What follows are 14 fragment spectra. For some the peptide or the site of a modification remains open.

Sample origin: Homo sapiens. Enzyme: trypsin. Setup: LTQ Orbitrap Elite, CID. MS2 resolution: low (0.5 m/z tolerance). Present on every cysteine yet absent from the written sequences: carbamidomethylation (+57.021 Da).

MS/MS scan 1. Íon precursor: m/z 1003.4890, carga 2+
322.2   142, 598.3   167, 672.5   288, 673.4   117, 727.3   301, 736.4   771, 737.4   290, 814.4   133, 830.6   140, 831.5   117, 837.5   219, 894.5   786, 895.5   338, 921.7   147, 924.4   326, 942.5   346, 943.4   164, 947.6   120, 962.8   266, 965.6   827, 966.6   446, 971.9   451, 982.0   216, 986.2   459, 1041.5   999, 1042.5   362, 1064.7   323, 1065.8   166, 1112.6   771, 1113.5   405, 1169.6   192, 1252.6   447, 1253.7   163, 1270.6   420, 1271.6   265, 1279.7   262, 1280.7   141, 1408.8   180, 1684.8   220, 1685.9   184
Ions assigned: [(736.4, "y(6)"), (837.5, "y(7) +T"), (894.5, "y(8) +G"), (965.6, "y(9) +A"), (1064.7, "y(10) +V"), (1279.7, "y(12) +SQ"), (1408.8, "y(13) +E"), (1684.8, "y(15) +FE"), (322.2, "b(3) +[Formyl]-GHV"), (598.3, "b(5) +FE"), (727.3, "b(6) +E"), (814.4, "b(7) +S"), (942.5, "b(8) +Q"), (1041.5, "b(9) +V"), (1112.6, "b(10) +A"), (1169.6, "b(11) +G"), (1270.6, "b(12) +T"), (947.6, "y(9)-H2O"), (924.4, "b(8)-H2O"), (1252.6, "b(12)-H2O"), (737.4, "y(6) isotope"), (895.5, "y(8) isotope"), (943.4, "b(8) isotope"), (966.6, "y(9) isotope"), (1042.5, "b(9) isotope"), (1065.8, "y(10) isotope"), (1113.5, "b(10) isotope"), (1253.7, "b(12)-H2O isotope"), (1271.6, "b(12) isotope"), (1280.7, "y(12) isotope"), (1685.9, "y(15) isotope")]
Candidate: [Formyl]-GHVFEESQVAGTPM[Oxidation]FVVK, 80%

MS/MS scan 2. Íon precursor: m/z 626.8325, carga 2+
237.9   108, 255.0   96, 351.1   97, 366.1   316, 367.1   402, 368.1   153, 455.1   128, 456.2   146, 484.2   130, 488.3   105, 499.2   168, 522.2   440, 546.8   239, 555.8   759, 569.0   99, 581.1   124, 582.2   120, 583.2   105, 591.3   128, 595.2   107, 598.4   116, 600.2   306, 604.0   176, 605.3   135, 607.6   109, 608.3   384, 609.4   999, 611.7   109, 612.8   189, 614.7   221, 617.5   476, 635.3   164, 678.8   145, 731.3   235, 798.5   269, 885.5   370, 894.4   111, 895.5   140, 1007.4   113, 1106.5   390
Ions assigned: [(522.2, "y(4)"), (635.3, "y(5) +L"), (798.5, "y(6) +Y"), (885.5, "y(7) +S"), (555.8, "y(9)(2+) +PQ"), (455.1, "b(4)"), (731.3, "b(6) +YL"), (894.4, "b(7) +Y"), (1007.4, "b(8) +L"), (1106.5, "b(9) +V"), (351.1, "b(3)-NH3"), (600.2, "b(5)-H2O"), (617.5, "prec-H2O(2+)")]
Candidate: [Formyl]-NPQSYLYLVK, 90%
PTMs: formylation on the N-terminus
Molecular formula: C59H89N13O17
Source protein: Unconventional myosin-Ic (MYO1C, O00159)
Residues: 260-269

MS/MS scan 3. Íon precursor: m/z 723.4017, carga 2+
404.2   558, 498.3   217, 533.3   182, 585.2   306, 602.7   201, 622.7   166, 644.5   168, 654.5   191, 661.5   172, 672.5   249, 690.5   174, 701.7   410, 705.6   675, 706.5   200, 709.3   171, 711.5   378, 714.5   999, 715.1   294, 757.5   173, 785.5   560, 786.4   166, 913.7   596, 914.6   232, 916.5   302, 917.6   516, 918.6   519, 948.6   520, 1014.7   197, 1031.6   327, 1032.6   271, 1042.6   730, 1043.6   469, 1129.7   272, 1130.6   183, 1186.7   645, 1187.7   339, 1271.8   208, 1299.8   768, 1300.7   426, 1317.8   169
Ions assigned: [(404.2, "y(4)"), (533.3, "y(5) +E"), (661.5, "y(6) +Q"), (948.6, "y(9) +SSL"), (498.3, "b(4)"), (672.5, "b(6) +SS"), (785.5, "b(7) +L"), (913.7, "b(8) +Q"), (1042.6, "b(9) +E"), (1129.7, "b(10) +S"), (1186.7, "b(11) +G"), (1299.8, "b(12) +L"), (622.7, "y(12)-H2O(2+)"), (654.5, "b(6)-H2O"), (644.5, "a(6) or y(6)-NH3"), (757.5, "y(7)-NH3 or a(7)"), (714.5, "prec-H2O(2+)"), (786.4, "b(7) isotope"), (914.6, "b(8) isotope"), (1043.6, "b(9) isotope"), (1187.7, "b(11) isotope"), (1300.7, "b(12) isotope")]
Candidate: [Formyl]-RLTVSSLQESGLK, 30%; RLT[Formyl]VSSLQESGLK, 20%

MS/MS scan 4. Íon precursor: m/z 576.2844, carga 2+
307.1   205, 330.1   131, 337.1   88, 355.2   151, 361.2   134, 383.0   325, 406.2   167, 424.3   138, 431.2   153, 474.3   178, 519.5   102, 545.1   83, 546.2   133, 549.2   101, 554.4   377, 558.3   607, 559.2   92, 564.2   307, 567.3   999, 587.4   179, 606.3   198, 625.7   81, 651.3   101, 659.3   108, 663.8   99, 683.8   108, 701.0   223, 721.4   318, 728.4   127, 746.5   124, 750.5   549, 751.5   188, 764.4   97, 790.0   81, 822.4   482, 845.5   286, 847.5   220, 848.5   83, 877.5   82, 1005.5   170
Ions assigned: [(307.1, "y(2) +CK"), (406.2, "y(3) +V"), (606.3, "y(5) +SL"), (721.4, "y(6) +D"), (361.2, "y(6)(2+)"), (822.4, "y(7) +T"), (330.1, "b(3) +[Formyl]-STL"), (431.2, "b(4) +T"), (546.2, "b(5) +D"), (746.5, "b(7) +SL"), (845.5, "b(8) +V"), (1005.5, "b(9) +C"), (728.4, "b(7)-H2O"), (567.3, "prec-H2O(2+)")]
Candidate: [Formyl]-STLTDSLVCK, 85%
PTMs: formylation on the N-terminus
Molecular formula: C47H82N12O19S
Source protein: Elongation factor 2 (EEF2, P13639)
Residues: 33-42

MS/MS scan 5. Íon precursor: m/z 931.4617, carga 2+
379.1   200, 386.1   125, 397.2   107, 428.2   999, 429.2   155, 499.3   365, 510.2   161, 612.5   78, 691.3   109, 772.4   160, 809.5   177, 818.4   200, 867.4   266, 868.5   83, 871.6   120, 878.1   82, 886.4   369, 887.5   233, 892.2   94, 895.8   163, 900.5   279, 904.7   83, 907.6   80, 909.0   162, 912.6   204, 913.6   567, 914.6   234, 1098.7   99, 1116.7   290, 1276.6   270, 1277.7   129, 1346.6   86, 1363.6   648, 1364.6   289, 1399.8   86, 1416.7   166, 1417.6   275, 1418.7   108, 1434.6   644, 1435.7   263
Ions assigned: [(428.2, "y(4)"), (499.3, "y(5) +A"), (612.5, "y(6) +L"), (772.4, "y(7) +C"), (886.4, "y(8) +N"), (1363.6, "b(12)"), (1434.6, "b(13) +A"), (510.2, "b(5)-NH3"), (1346.6, "b(12)-NH3"), (1416.7, "b(13)-H2O"), (1417.6, "b(13)-NH3"), (429.2, "y(4) isotope"), (887.5, "y(8) isotope"), (1364.6, "b(12) isotope"), (1418.7, "b(13)-NH3 isotope"), (1435.7, "b(13) isotope")]
Candidate: [Formyl]-IISNASCTTNCLAPLAK, 30%; IISNASCT[Formyl]TNCLAPLAK, 25%; IISNASCTT[Formyl]NCLAPLAK, 25%
Source protein: Glyceraldehyde-3-phosphate dehydrogenase (GAPDH, P04406)
Residues: 146-162

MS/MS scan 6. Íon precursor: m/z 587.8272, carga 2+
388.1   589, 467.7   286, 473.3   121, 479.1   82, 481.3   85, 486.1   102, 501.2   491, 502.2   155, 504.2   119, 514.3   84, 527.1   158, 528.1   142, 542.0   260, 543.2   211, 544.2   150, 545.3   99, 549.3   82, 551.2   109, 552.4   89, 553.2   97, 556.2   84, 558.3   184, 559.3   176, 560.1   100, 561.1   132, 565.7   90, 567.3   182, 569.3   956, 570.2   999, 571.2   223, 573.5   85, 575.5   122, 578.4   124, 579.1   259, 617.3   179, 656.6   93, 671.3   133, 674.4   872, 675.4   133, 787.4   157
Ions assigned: [(504.2, "y(5)"), (617.3, "y(6) +L"), (674.4, "y(7) +G"), (787.4, "y(8) +L"), (467.7, "y(9)(2+) +F"), (388.1, "b(3) +[Formyl]-LVF"), (501.2, "b(4) +L"), (558.3, "b(5) +G"), (671.3, "b(6) +L"), (473.3, "a(4)"), (502.2, "b(4) isotope"), (675.4, "y(7) isotope")]
Candidate: [Formyl]-LVFLGLDNAGK, 90%
PTMs: formylation on the N-terminus
Molecular formula: C54H87N13O16

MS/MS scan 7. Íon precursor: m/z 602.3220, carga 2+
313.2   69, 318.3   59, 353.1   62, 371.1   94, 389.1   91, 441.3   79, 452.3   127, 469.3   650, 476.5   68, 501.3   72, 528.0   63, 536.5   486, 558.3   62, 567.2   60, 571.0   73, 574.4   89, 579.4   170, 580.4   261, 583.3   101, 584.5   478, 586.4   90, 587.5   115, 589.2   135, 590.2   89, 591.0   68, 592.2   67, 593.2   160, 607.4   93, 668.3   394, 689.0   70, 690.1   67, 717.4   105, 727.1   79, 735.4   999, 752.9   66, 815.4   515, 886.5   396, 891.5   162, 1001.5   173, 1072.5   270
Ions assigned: [(318.3, "y(3) +DAL"), (389.1, "y(4) +A"), (607.4, "y(6) +AF"), (735.4, "y(7) +Q"), (891.5, "y(9) +GV"), (313.2, "b(3) +AQL"), (469.3, "b(5) +GV"), (668.3, "b(7) +QA"), (815.4, "b(8) +F"), (886.5, "b(9) +A"), (1001.5, "b(10) +D"), (1072.5, "b(11) +A"), (371.1, "y(4)-H2O"), (589.2, "y(6)-H2O"), (717.4, "y(7)-H2O"), (353.1, "b(4)-NH3"), (452.3, "b(5)-NH3"), (579.4, "b(6)-H2O"), (580.4, "b(6)-NH3"), (441.3, "a(5)"), (593.2, "prec-H2O(2+)")]
Candidate: AQLGVQAFADAL, 99%
PTMs: none
Molecular formula: C54H86N14O17
Source protein: T-complex protein 1 subunit zeta (CCT6A, P40227)
Residues: 433-444

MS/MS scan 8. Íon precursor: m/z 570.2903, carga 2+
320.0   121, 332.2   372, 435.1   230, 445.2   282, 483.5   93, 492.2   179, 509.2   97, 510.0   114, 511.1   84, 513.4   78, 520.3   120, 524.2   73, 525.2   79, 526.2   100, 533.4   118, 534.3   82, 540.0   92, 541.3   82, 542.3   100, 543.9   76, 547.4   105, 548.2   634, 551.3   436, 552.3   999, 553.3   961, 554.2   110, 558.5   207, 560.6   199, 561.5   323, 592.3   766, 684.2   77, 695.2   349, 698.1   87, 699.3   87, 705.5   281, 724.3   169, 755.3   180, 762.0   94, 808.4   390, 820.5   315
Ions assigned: [(332.2, "y(3) +NAK"), (445.2, "y(4) +L"), (592.3, "y(5) +F"), (705.5, "y(6) +I"), (820.5, "y(7) +D"), (492.2, "y(8)(2+) +Y"), (320.0, "b(3) +[Formyl]-GAY"), (435.1, "b(4) +D"), (548.2, "b(5) +I"), (695.2, "b(6) +F"), (808.4, "b(7) +L"), (561.5, "prec-H2O(2+)")]
Candidate: [Formyl]-GAYDIFLNAK, 90%
PTMs: formylation on the N-terminus
Molecular formula: C53H78N12O16
Source protein: Leucine-rich PPR motif-containing protein, mitochondrial (LRPPRC, P42704)
Residues: 1050-1059

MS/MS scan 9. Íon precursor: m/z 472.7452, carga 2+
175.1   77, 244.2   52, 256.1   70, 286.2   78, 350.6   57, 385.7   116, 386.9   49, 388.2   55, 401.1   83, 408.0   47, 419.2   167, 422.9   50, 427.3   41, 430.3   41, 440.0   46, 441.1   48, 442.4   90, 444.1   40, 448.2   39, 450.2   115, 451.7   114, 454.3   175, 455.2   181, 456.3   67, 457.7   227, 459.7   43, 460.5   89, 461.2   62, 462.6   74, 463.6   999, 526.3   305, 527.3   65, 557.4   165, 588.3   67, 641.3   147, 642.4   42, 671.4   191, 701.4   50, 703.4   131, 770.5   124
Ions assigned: [(244.2, "y(2) +PK"), (526.3, "y(5) +PNA"), (641.3, "y(6) +D"), (385.7, "y(7)(2+) +K"), (419.2, "b(3) +[Formyl]-FKD"), (701.4, "b(6) +PNA"), (286.2, "b(2)-H2O"), (401.1, "b(3)-H2O"), (770.5, "a(7)"), (463.6, "prec-H2O(2+)"), (527.3, "y(5) isotope"), (642.4, "y(6) isotope")]
Candidate: [Formyl]-FKDPNAPK, 80%

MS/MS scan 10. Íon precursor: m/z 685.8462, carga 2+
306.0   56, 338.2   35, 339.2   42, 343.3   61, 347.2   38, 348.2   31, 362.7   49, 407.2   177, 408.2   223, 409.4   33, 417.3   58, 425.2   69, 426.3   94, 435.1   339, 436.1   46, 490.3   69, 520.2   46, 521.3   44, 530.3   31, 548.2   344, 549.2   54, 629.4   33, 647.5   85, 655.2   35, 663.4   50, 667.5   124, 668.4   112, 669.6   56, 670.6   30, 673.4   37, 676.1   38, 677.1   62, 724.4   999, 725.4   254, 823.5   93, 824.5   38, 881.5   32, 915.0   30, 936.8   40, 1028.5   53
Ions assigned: [(343.3, "y(3) +PAR"), (490.3, "y(4) +F"), (724.4, "y(6) +PH"), (362.7, "y(6)(2+)"), (823.5, "y(7) +V"), (306.0, "b(3) +[Formyl]-YGG"), (435.1, "b(4) +E"), (548.2, "b(5) +L"), (881.5, "b(8) +VPH"), (1028.5, "b(9) +F"), (417.3, "b(4)-H2O"), (530.3, "b(5)-H2O"), (629.4, "b(6)-H2O"), (407.2, "a(4)"), (520.2, "a(5)"), (436.1, "b(4) isotope"), (549.2, "b(5) isotope"), (725.4, "y(6) isotope"), (824.5, "y(7) isotope")]
Candidate: [Formyl]-YGGELVPHFPAR, 80%

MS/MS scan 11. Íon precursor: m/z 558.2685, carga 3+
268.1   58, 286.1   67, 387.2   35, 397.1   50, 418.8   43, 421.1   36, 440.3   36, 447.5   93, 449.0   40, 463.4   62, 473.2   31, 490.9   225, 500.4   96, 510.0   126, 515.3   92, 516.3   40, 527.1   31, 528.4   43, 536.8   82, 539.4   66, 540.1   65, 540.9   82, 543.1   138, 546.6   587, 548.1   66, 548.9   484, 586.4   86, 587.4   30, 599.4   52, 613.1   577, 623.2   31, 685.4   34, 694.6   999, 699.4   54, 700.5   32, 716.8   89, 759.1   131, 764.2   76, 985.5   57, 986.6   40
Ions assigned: [(440.3, "y(3) +HRK"), (539.4, "y(4) +V"), (418.8, "y(7)(2+) +PSI"), (447.5, "y(8)(2+) +G"), (490.9, "y(9)(2+) +S"), (613.1, "y(11)(2+) +DE"), (694.6, "y(12)(2+) +Y"), (759.1, "y(13)(2+) +E"), (286.1, "b(2) +[Formyl]-QE"), (449.0, "b(3) +Y"), (510.0, "b(13)(3+)"), (546.6, "y(10)-H2O(2+)"), (500.4, "y(13)-H2O(3+)"), (268.1, "b(2)-H2O")]
Candidate: [Formyl]-QEYDESGPSIVHRK, 85%
PTMs: formylation on the N-terminus
Molecular formula: C71H109N21O26

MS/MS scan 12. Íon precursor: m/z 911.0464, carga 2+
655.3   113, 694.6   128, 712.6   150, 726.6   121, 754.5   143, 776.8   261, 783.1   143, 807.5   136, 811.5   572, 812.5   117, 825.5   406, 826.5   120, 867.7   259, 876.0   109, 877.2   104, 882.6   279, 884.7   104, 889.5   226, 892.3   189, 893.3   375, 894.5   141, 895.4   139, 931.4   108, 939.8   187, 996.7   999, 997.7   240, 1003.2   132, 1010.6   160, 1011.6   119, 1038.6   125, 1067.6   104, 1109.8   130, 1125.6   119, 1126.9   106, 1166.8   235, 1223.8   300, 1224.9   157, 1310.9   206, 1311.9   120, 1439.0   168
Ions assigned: [(811.5, "y(7)"), (939.8, "y(8) +Q"), (996.7, "y(9) +G"), (1109.8, "y(10) +I"), (1166.8, "y(11) +G"), (1223.8, "y(12) +G"), (1310.9, "y(13) +S"), (1439.0, "y(15) +GA"), (776.8, "y(16)(2+) +L"), (655.3, "b(8)"), (712.6, "b(9) +G"), (825.5, "b(10) +I"), (882.6, "b(11) +G"), (1010.6, "b(12) +Q"), (694.6, "b(9)-H2O"), (807.5, "b(10)-H2O"), (812.5, "y(7) isotope"), (826.5, "b(10) isotope"), (997.7, "y(9) isotope"), (1011.6, "b(12) isotope"), (1224.9, "y(12) isotope"), (1311.9, "y(13) isotope")]
Candidate: VAVLGASGGIGQPLS[Formyl]LLLK, 80%

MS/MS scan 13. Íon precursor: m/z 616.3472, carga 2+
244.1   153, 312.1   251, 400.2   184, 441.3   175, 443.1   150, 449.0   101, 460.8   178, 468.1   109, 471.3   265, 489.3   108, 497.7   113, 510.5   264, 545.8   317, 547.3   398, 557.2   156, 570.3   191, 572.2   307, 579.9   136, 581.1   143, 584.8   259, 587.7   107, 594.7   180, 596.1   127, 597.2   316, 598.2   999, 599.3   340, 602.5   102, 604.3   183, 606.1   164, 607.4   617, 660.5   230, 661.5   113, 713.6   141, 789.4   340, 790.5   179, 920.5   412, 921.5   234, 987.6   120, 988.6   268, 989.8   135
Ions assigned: [(244.1, "y(2) +PK"), (400.2, "y(3) +R"), (547.3, "y(4) +F"), (660.5, "y(5) +L"), (789.4, "y(6) +E"), (920.5, "y(7) +M"), (460.8, "y(7)(2+)"), (510.5, "y(8)(2+) +V"), (545.8, "y(9)(2+) +A"), (312.1, "b(3) +[Formyl]-IAV"), (443.1, "b(4) +M"), (572.2, "b(5) +E"), (988.6, "b(8) +LFR"), (607.4, "prec-H2O(2+)"), (661.5, "y(5) isotope"), (790.5, "y(6) isotope"), (921.5, "y(7) isotope")]
Candidate: [Formyl]-IAVMELFRPK, 90%
PTMs: formylation on the N-terminus
Molecular formula: C57H94N14O14S
Source protein: DNA damage-binding protein 1 (DDB1, Q16531)
Residues: 61-70

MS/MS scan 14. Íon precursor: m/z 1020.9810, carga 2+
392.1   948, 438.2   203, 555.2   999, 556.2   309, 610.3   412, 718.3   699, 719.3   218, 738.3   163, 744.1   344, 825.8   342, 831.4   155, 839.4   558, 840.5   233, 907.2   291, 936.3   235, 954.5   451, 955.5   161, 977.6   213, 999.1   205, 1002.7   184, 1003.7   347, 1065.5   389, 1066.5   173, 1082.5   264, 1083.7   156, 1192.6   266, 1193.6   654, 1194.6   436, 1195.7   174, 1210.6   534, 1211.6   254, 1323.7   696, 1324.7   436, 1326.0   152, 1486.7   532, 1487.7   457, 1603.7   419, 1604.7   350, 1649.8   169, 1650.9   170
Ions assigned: [(438.2, "y(3) +YQK"), (610.3, "y(5) +GD"), (738.3, "y(6) +K"), (839.4, "y(7) +T"), (954.5, "y(8) +D"), (1082.5, "y(9) +Q"), (1210.6, "y(10) +Q"), (1323.7, "y(11) +I"), (1486.7, "y(12) +Y"), (744.1, "y(12)(2+)"), (1649.8, "y(13) +Y"), (825.8, "y(13)(2+)"), (907.2, "y(14)(2+) +Y"), (392.1, "b(3) +[Formyl]-SLY"), (555.2, "b(4) +Y"), (718.3, "b(5) +Y"), (831.4, "b(6) +I"), (1603.7, "b(13)"), (1065.5, "y(9)-NH3"), (1192.6, "y(10)-H2O"), (1193.6, "y(10)-NH3"), (556.2, "b(4) isotope"), (719.3, "b(5) isotope"), (840.5, "y(7) isotope"), (955.5, "y(8) isotope"), (1066.5, "y(9)-NH3 isotope"), (1083.7, "y(9) isotope"), (1194.6, "y(10)-NH3 isotope"), (1211.6, "y(10) isotope"), (1324.7, "y(11) isotope"), (1487.7, "y(12) isotope"), (1604.7, "b(13) isotope"), (1650.9, "y(13) isotope")]
Candidate: [Formyl]-SLYYYIQQDTKGDYQK, 85%
PTMs: formylation on the N-terminus
Molecular formula: C93H133N21O31